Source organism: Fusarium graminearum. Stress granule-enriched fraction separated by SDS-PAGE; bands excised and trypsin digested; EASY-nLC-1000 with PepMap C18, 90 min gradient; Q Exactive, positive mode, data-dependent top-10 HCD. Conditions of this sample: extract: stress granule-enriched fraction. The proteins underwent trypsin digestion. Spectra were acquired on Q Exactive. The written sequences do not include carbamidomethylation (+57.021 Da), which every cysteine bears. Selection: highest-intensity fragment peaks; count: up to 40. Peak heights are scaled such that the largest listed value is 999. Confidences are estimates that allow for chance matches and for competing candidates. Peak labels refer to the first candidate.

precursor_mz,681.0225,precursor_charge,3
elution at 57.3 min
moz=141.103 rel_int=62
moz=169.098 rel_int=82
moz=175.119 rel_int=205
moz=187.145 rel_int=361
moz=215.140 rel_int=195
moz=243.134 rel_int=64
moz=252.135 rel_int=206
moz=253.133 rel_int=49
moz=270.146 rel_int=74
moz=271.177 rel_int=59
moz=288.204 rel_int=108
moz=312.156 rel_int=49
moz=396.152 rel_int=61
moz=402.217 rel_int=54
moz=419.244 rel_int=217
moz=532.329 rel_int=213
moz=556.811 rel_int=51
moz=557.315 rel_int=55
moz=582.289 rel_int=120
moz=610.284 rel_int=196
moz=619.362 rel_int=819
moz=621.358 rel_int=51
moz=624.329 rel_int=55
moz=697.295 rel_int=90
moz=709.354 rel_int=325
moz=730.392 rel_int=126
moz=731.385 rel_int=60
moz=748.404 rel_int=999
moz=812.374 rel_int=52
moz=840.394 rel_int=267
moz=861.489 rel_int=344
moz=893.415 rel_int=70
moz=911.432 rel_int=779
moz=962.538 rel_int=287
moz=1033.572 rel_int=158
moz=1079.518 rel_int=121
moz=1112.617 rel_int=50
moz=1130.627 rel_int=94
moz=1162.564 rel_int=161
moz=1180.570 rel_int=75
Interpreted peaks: 175.119 y(1) +R, 288.204 y(2) +I, 419.244 y(3) +M, 532.329 y(4) +L, 619.362 y(5) +S, 748.404 y(6) +E, 861.489 y(7) +L, 962.538 y(8) +T, 1033.572 y(9) +A, 1130.627 y(10) +P, 215.140 b(2) +TL, 610.284 b(5) +EEH, 709.354 b(6) +V, 840.394 b(7) +M, 911.432 b(8) +A, 1079.518 b(10) +PA, 1180.570 b(11) +T, 271.177 y(2)-NH3, 402.217 y(3)-NH3, 730.392 y(6)-H2O, 1112.617 y(10)-H2O, 556.811 y(10)-H2O^2, 893.415 b(8)-H2O, 1162.564 b(11)-H2O, 187.145 a(2), 582.289 a(5), 141.103 int AP-CO, 169.098 int AP, 243.134 int LE, 252.135 int PAT-H2O, 270.146 int PAT, 396.152 int EEH, 557.315 y(10)-H2O^2 M+1
Proposed peptides:
1. TLEEHVMAPATLESLMIR 0.99
Precursor mass error: +3.6 ppm | Explained intensity: 95% | Bonds covered: 14 of 17 | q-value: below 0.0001